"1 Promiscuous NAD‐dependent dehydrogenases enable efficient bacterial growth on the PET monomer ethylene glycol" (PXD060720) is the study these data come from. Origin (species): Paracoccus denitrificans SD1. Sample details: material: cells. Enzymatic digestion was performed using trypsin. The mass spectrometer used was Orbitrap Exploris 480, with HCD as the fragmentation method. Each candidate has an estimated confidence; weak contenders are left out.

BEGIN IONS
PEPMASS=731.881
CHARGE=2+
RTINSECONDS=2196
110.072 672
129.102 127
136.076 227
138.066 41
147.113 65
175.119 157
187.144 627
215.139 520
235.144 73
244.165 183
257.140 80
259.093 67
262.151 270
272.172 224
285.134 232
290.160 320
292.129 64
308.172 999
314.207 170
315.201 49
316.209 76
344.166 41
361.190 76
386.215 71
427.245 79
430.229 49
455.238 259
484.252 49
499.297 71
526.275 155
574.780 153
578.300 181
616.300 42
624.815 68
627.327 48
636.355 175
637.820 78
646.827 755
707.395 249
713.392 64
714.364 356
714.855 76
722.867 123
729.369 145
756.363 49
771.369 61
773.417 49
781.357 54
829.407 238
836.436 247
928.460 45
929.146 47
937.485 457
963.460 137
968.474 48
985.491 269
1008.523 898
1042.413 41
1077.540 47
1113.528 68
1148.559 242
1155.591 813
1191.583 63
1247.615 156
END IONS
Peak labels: 175.12 [y1 +R]; 272.17 [y2 +P]; 386.22 [y3 +N]; 499.30 [y4 +L]; 636.36 [y5 +H]; 707.40 [y6 +A]; 836.44 [y7 +E]; 937.49 [y8 +T]; 1008.52 [y9 +A]; 1155.59 [y10 +F]; 578.30 [y10^2]; 646.83 [y11^2 +H]; 308.17 [b3 +GLH]; 455.24 [b4 +F]; 526.28 [b5 +A]; 627.33 [b6 +T]; 756.36 [b7 +E]; 1077.54 [b10 +AHL]; 1191.58 [b11 +N]; 637.82 [y11-H2O^2]; 290.16 [b3-H2O]; 427.25 [a4]; 722.87 [parent-H2O^2]; 257.14 [int(HF-CO)]; 285.13 [int(HF)]; 110.07 [imm(H)]
First choice: GLHFATEAHLNPR
Estimated probability: 99%
Other possibilities: none
PTMs: none
Molecular formula: C65H99N21O18
Share of listed intensity explained: 59%
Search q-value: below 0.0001
Protein: Glycine oxidase (Pden_0041, A1AY14)
Observed mass: 1461.747 Da